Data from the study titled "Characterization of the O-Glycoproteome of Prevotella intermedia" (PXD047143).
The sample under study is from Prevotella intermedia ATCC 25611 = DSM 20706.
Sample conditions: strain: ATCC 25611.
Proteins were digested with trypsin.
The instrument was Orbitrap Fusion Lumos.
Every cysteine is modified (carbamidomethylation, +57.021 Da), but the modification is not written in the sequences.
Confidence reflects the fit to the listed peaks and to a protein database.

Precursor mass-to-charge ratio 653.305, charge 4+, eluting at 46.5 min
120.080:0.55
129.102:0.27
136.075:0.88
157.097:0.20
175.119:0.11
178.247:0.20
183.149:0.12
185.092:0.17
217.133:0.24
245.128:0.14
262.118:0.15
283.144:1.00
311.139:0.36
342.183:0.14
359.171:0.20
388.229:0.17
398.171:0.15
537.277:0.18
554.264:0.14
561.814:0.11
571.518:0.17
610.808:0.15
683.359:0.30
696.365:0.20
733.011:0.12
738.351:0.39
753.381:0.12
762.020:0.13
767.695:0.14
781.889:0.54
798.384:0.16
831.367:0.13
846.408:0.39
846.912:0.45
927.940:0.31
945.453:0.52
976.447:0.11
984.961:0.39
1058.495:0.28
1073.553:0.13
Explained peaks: 175.12 -> y1, 388.23 -> y3, 683.36 -> y6, 342.18 -> y6++, 798.38 -> y7, 945.45 -> y8, 1073.55 -> y9, 537.28 -> y9++, 610.81 -> y10++, 753.38 -> y13++, 781.89 -> y14++, 846.41 -> y15++, 927.94 -> y16++, 984.96 -> y17++, 1058.50 -> y18++, 738.35 -> y19+++, 311.14 -> b2, 398.17 -> b3, 976.45 -> y17-NH3++, 283.14 -> a2, 157.10 -> int. SP-CO, 185.09 -> int. SP, 217.13 -> int. PF-CO, 245.13 -> int. PF, 262.12 -> int. FN, 359.17 -> int. PFN, 120.08 -> imm F, 136.08 -> imm Y, 846.91 -> y15++ M+1
Candidate peptides:
* YFSPFNYEGDGLFKFDGTHVNR | secure
Mods: none
Monoisotopic mass: 2609.1975 Da